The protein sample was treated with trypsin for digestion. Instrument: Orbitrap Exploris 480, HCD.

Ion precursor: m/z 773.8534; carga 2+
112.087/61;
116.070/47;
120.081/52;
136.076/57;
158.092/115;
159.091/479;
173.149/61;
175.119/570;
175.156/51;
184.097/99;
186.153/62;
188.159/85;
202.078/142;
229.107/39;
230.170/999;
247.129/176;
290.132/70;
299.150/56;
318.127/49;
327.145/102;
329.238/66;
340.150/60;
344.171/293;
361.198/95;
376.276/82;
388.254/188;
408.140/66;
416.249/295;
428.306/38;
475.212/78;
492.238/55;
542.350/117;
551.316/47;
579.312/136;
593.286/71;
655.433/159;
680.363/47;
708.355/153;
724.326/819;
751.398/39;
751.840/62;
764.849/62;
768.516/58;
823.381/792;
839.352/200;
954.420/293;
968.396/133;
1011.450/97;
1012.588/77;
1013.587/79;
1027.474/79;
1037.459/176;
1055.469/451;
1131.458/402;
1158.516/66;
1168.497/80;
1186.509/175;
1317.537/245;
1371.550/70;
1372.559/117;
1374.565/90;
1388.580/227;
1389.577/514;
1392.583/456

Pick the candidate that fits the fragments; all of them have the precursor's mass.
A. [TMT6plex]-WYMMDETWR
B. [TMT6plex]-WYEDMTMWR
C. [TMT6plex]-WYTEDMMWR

Answer: B ([TMT6plex]-WYEDMTMWR).

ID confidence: firm, 99%
Fragment annotation: 112.09 (imm. R-NH3) | 136.08 (imm. Y) | 158.09 (y1-NH3+) | 159.09 (imm. W) | 175.12 (y1+) | 230.17 (whole tag) | 290.13 (internal MW-CO) | 318.13 (internal MW) | 344.17 (y2-NH3+) | 361.20 (y2+) | 388.25 (a1+) | 408.14 (internal YED) | 416.25 (b1+) | 475.21 (y3-NH3+) | 492.24 (y3+) | 551.32 (a2+) | 579.31 (b2+) | 593.29 (y4+) | 680.36 (a3+) | 708.36 (b3+) | 724.33 (y5+) | 764.85 (precursor-H2O++) | 823.38 (b4+) | 839.35 (y6+) | 954.42 (b5+) | 968.40 (y7+) | 1027.47 (a6+) | 1037.46 (b6-H2O+) | 1055.47 (b6+) | 1131.46 (y8+) | 1158.52 (a7+) | 1168.50 (b7-H2O+) | 1186.51 (b7+)